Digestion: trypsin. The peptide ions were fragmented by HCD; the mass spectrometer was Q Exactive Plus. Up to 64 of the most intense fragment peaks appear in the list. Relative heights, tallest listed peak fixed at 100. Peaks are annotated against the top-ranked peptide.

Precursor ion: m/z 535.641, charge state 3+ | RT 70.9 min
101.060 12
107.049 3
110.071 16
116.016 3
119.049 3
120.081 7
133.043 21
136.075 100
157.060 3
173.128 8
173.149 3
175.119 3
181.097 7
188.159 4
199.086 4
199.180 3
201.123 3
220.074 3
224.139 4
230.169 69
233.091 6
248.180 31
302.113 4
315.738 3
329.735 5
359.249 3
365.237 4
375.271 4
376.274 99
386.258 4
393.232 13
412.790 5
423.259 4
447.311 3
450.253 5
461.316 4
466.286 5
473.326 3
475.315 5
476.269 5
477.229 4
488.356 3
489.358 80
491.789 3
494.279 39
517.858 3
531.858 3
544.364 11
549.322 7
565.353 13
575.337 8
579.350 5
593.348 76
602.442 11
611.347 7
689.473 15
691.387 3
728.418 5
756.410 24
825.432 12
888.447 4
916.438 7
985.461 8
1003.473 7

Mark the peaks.
y1 (376.27) | y2 (489.36) | y3 (602.44) | y4 (689.47) | b1 (393.23) | b2 (494.28) | b3 (593.35) | b4 (756.41) | b5 (916.44) | b6 (1003.47) | y1-17 (359.25) | b2-18 (476.27) | b3-18 (575.34) | b6-18 (985.46) | a1 (365.24) | a2 (466.29) | a3 (565.35) | a4 (728.42) | a5 (888.45) | TV-28 internal (173.13) | TV internal (201.12) | imm C(cam) (133.04) | imm Y (136.08) | cleaved tag (230.17)

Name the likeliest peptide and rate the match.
{"[TMT6plex]-YTVYC[Carbamidomethyl]SLIK[TMT6plex]": "99%"}

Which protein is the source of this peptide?
Eukaryotic translation initiation factor 3 subunit M (Eif3m, Q99JX4), residues 121 to 129.

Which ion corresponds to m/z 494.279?
That peak, m/z 494.279, is b2: the first 2 residues (YT), charge 1+.